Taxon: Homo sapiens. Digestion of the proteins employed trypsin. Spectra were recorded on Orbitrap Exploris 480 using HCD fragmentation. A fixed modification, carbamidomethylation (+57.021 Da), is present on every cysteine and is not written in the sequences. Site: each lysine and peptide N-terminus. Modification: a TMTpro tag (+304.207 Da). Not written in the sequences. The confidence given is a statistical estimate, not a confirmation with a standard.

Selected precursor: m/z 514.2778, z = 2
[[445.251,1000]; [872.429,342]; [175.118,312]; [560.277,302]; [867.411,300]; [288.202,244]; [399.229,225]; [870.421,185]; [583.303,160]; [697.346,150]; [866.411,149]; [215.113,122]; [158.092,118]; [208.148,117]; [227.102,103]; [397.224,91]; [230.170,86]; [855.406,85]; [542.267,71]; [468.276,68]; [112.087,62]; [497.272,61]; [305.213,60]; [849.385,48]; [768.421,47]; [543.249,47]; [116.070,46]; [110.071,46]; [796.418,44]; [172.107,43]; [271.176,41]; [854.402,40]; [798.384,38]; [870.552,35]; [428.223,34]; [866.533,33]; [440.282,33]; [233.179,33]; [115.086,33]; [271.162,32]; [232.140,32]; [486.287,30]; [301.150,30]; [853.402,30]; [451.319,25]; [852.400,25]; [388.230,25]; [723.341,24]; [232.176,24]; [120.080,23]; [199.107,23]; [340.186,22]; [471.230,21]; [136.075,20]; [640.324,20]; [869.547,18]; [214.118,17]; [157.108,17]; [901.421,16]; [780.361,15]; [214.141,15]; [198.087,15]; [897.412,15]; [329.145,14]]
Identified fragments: y1 +R (175.118); y2 +G (232.140); y4 +GV (388.230); y5 +G (445.251); y6 +N[Deamidated] (560.277); b1 +Y (468.276); b2 +N[Deamidated] (583.303); b3 +G (640.324); b4 +G (697.346); b5 +V (796.418); y1-H2O (157.108); y1-NH3 (158.092); y2-NH3 (215.113); y5-NH3 (428.223); y6-NH3 (543.249); a1 (440.282); a5 (768.421); int(GGV) (214.118); int(N[Deamidated]GGV) (329.145); immonium R-NH3 (112.087); immonium Y (136.075); whole tag (305.213)
Candidate: YN[Deamidated]GGVGR 99%
Modified residues: deamidation on N2; Molecular formula: C38[13C]7H71N11[15N]2O14; Monoisotopic mass: 1026.5419 Da; Mass error: -0.8 ppm; Explained intensity: 48%; Bonds covered: 6 of 6; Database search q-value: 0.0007; Protein match: Large ribosomal subunit protein uL22 (RPL17, P18621); Residues: 63-69; Protein's organism: Homo sapiens